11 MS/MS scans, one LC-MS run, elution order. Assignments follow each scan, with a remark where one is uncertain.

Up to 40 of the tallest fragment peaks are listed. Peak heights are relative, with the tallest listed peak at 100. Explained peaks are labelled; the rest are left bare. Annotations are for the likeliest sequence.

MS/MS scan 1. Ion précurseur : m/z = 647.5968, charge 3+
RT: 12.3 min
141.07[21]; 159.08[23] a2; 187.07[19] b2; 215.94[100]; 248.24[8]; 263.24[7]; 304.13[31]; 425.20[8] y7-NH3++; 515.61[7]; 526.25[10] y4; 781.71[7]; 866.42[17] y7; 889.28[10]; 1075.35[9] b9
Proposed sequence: GETSC(+57.02)HQC(+57.02)DPDKYSEK
Estimated confidence: tentative

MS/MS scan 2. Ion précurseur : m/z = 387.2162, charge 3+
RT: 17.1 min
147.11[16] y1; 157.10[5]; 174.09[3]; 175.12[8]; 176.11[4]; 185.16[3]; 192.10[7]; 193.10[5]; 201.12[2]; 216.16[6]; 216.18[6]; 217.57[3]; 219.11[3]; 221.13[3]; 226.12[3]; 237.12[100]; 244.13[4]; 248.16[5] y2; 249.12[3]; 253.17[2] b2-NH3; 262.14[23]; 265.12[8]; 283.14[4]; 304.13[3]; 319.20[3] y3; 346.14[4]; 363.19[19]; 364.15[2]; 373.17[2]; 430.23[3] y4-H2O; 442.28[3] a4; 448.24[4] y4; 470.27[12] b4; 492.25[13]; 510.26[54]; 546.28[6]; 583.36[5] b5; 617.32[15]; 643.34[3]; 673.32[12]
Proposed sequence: LRAELEEATK
Estimated confidence: good
Formula: C49H86N14O18 | Calculated monoisotopic mass: 1158.6245 Da

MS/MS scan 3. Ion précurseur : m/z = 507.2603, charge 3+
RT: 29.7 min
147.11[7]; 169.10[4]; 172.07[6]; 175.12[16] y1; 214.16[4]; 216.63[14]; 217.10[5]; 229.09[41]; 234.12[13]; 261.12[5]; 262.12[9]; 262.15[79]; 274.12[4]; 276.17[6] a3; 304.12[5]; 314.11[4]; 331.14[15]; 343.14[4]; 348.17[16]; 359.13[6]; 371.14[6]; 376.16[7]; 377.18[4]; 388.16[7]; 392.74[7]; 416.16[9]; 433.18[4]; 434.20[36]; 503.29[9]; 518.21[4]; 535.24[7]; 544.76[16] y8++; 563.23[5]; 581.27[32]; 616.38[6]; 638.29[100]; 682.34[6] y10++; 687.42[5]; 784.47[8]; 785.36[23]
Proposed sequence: GVFKPWEERTDR
Estimated confidence: good
Formula: C68H102N20O20 | Calculated monoisotopic mass: 1518.7579 Da
Probable co-eluting peptide: GGNFGFGDSR [z=2] - 229.09 = b3, 262.15 = y2, 376.16 = b4, 377.18 = y3, 433.18 = b5, 434.20 = y4, 581.27 = y5, 638.29 = y6, 785.36 = y7

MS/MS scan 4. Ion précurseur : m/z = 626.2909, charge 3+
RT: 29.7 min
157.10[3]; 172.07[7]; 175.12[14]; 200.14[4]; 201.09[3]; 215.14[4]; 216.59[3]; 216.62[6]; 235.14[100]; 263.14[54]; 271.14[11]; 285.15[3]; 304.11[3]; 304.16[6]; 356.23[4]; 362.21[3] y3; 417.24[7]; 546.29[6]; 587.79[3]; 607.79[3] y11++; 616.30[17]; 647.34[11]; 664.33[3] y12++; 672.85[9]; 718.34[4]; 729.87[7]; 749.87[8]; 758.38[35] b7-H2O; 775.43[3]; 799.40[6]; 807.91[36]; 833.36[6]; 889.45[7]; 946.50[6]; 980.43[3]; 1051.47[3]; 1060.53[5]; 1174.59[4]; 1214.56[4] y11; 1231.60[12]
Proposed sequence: DSSPYLIHAEGSEENTK
Estimated confidence: tentative
Probable co-eluting peptide: VYVGNLGNNGNKTELER [z=3] - 175.12 = y1, 263.14 = b2, 304.16 = y2, 417.24 = y3, 546.29 = y4, 647.34 = y5, 775.43 = y6, 946.50 = y8, 1060.53 = y9, 1231.60 = y11

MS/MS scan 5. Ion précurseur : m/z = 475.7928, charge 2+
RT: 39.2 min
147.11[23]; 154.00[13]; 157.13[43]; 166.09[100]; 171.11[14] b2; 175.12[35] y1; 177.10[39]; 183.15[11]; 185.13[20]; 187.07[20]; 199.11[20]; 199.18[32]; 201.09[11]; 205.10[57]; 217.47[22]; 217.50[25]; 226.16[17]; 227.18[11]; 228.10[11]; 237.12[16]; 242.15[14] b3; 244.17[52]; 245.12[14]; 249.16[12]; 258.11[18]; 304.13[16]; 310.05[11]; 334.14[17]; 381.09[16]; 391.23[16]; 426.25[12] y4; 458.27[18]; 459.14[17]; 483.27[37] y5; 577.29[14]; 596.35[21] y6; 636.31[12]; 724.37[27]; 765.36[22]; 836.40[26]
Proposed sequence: VAALLGPPGR
Estimated confidence: good
Formula: C43H75N13O11 | Calculated monoisotopic mass: 949.5709 Da

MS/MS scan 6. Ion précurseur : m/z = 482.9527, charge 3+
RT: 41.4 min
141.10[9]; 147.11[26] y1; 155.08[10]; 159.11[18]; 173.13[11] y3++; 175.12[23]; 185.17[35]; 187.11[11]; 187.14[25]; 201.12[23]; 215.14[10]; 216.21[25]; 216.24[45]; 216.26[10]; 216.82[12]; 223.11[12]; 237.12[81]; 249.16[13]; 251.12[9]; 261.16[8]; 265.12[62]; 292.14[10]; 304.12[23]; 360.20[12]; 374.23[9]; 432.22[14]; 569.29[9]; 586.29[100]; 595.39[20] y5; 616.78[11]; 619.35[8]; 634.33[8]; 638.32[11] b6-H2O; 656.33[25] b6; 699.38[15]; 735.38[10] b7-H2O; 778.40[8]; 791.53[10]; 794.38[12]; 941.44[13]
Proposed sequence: DSRPLSPVLHVVK
Estimated confidence: good
Formula: C65H111N19O18 | Calculated monoisotopic mass: 1445.8354 Da

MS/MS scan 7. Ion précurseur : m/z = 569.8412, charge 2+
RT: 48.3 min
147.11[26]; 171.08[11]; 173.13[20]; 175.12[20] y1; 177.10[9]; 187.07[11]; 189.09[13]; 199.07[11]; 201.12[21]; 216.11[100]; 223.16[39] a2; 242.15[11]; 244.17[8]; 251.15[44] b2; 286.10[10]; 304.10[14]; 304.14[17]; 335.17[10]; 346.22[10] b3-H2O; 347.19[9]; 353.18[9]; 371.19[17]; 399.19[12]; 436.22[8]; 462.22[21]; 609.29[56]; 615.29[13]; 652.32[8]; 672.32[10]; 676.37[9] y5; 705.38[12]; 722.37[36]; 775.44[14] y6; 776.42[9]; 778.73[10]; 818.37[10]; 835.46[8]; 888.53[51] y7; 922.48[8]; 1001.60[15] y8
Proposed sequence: HLIVQYLPR
Estimated confidence: firm
Formula: C54H87N15O12 | Calculated monoisotopic mass: 1137.6659 Da

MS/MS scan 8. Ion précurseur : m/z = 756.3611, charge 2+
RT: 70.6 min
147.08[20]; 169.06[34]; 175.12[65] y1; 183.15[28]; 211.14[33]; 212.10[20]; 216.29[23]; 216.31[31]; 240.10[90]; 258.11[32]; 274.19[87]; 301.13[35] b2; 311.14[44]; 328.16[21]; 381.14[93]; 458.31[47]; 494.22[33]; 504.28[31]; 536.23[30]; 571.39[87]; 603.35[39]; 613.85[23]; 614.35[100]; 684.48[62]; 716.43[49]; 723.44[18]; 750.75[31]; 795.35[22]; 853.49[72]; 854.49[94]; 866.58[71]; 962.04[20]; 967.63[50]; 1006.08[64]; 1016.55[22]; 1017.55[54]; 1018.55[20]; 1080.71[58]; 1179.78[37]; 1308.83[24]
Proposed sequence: YHFSMGLLMGEAR
Estimated confidence: tentative

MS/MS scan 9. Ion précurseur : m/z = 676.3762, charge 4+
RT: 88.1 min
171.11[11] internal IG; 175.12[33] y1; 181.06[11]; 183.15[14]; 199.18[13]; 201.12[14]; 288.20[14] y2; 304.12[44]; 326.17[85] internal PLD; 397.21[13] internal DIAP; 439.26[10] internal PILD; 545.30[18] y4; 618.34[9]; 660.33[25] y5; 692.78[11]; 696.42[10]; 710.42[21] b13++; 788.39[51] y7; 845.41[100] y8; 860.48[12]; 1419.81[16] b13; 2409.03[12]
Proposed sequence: TNKPSRLPILDIAPLDIGGADQEIR
Estimated confidence: good
Formula: C118H200N34O38 | Calculated monoisotopic mass: 2701.4763 Da

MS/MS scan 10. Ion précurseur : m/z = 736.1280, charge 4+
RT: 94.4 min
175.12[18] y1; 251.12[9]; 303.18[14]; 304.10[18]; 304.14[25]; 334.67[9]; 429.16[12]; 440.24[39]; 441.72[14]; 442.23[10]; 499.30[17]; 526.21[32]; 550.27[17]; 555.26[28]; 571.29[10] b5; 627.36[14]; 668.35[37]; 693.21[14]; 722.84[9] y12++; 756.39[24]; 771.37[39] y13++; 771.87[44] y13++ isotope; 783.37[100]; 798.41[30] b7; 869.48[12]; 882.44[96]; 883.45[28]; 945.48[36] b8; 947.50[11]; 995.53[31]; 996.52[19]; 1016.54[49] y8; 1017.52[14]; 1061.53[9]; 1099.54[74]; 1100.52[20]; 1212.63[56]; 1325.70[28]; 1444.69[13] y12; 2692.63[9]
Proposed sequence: LRDADVQFLASALPPDTDPAFFEHLR
Estimated confidence: good
Formula: C134H201N35O40 | Calculated monoisotopic mass: 2940.4770 Da
Probable co-eluting peptide: TRLQQELDDLLVDLDHQR [z=3] - 303.18 = y2, 440.24 = y3, 499.30 = b4, 555.26 = y4, 627.36 = b5, 668.35 = y5, 783.37 = y6, 869.48 = b7, 882.44 = y7, 995.53 = y8, 1099.54 = b9, 1212.63 = b10

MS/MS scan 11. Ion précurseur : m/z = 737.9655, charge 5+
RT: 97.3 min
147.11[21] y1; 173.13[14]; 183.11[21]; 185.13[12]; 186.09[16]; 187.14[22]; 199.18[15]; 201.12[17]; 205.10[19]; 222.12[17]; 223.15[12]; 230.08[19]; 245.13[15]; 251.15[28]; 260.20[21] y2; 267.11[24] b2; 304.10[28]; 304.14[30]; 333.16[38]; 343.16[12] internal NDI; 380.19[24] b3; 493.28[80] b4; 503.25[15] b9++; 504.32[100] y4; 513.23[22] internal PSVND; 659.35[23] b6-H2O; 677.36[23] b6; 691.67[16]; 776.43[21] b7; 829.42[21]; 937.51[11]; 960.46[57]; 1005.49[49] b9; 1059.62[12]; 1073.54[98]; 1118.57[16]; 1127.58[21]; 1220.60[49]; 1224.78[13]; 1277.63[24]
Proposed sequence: HELLPSVNDIIAVGPEHFYATNDHYFSDPFLK
Estimated confidence: good
Formula: C172H245N41O50 | Calculated monoisotopic mass: 3684.7889 Da

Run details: Organism: Bos taurus. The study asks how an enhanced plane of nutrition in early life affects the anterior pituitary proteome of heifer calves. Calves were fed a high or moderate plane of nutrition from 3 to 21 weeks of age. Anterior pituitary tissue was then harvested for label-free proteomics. Sample details: material: anterior pituitary; treatment: high plane of nutrition; time: 21 weeks of age. Enzymatic digestion was performed using trypsin. Spectra were recorded on Q Exactive HF using HCD fragmentation.